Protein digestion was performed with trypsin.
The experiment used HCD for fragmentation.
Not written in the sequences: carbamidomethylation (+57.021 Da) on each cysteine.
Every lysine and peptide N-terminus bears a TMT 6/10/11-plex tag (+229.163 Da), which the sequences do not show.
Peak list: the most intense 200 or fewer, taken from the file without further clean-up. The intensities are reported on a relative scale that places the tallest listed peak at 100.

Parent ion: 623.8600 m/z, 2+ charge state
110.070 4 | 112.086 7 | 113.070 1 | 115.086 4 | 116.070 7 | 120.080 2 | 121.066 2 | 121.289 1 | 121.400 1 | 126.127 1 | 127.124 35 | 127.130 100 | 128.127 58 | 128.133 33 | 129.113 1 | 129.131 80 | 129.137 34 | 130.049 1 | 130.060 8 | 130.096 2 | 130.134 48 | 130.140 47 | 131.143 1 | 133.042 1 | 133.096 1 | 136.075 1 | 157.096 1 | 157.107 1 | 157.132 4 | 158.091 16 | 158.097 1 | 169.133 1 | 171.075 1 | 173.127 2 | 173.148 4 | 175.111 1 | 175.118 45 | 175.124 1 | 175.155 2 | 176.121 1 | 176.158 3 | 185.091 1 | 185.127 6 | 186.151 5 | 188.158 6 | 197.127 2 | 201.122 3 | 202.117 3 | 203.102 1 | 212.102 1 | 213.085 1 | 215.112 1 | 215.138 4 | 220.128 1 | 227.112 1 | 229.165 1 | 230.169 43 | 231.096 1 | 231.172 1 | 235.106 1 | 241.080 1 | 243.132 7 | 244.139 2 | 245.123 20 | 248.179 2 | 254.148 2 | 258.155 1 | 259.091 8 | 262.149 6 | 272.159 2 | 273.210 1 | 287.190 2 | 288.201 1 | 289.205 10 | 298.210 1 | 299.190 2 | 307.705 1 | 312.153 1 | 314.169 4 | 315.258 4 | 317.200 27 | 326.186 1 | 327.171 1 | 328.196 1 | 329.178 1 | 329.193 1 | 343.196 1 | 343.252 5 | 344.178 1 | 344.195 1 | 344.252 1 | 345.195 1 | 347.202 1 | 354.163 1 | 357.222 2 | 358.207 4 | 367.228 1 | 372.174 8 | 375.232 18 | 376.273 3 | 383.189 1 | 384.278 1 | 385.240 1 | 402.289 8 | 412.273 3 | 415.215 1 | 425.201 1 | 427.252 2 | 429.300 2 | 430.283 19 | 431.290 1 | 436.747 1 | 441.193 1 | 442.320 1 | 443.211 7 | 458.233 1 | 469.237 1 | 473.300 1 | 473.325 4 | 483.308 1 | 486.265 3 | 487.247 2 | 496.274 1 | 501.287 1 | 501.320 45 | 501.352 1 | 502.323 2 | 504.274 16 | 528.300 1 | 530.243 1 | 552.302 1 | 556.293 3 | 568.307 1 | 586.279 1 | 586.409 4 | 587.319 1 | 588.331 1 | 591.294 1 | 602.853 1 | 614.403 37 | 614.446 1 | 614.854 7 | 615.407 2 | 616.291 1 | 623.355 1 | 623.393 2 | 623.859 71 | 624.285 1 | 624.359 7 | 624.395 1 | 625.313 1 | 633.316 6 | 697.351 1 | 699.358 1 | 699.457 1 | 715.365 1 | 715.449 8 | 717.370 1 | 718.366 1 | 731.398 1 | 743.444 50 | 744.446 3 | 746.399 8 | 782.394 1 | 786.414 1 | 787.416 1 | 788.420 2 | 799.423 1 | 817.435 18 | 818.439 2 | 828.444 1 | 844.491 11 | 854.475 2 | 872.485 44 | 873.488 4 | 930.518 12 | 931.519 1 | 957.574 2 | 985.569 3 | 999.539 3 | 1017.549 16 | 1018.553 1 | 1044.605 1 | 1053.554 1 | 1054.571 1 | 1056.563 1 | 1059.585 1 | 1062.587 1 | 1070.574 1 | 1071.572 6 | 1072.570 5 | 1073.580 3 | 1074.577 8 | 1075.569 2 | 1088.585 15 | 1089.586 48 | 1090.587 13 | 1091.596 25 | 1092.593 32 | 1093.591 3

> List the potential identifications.
SIALEEISR
Confidence: very strong

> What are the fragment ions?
[(127.13, "tag reporter"), (129.13, "tag reporter"), (623.86, "precursor(2+)"), (128.13, "tag reporter"), (743.44, "b5"), (130.13, "tag reporter"), (130.14, "tag reporter"), (501.32, "b3"), (175.12, "y1"), (872.49, "b6"), (230.17, "cleaved tag"), (614.40, "b4"), (127.12, "tag reporter"), (129.14, "tag reporter"), (128.13, "tag reporter"), (317.20, "b1"), (245.12, "y2-17"), (430.28, "b2"), (817.44, "y7"), (375.23, "y3"), (504.27, "y4"), (158.09, "y1-17"), (930.52, "y8"), (844.49, "a6"), (289.21, "a1"), (715.45, "a5"), (402.29, "a2"), (372.17, "internal LEE"), (746.40, "y6"), (259.09, "internal EE"), (614.85, "precursor-18(2+)"), (443.21, "internal ALEE"), (243.13, "internal LE"), (624.36, "precursor(2+)+i"), (112.09, "immonium R-17"), (185.13, "internal IA"), (262.15, "y2"), (633.32, "y5"), (215.14, "internal LE-28"), (314.17, "internal ALE"), (873.49, "b6+i"), (586.41, "a4"), (358.21, "y3-17"), (473.33, "a3"), (157.13, "internal IA-28"), (201.12, "internal IS"), (985.57, "b7"), (744.45, "b5+i"), (486.27, "y4-18"), (412.27, "b2-18"), (502.32, "b3+i"), (427.25, "internal IALE"), (357.22, "y3-18"), (244.14, "y2-18"), (818.44, "y7+i"), (854.48, "b6-18"), (957.57, "a7"), (487.25, "y4-17"), (615.41, "b4+i"), (173.13, "internal IS-28"), (931.52, "y8+i"), (157.11, "y1-18"), (131.14, "tag reporter"), (176.12, "y1+i"), (241.08, "internal EE-18"), (298.21, "internal IAL"), (129.11, "immonium R"), (354.16, "internal LEE-18"), (431.29, "b2+i"), (231.10, "internal EE-28"), (231.17, "cleaved tag+i"), (126.13, "tag reporter"), (483.31, "b3-18"), (616.29, "y5-17"), (799.42, "y7-18")]

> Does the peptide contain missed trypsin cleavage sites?
Missed cleavages: none.

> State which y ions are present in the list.
y1, y2, y3, y4, y5, y6, y7 and y8.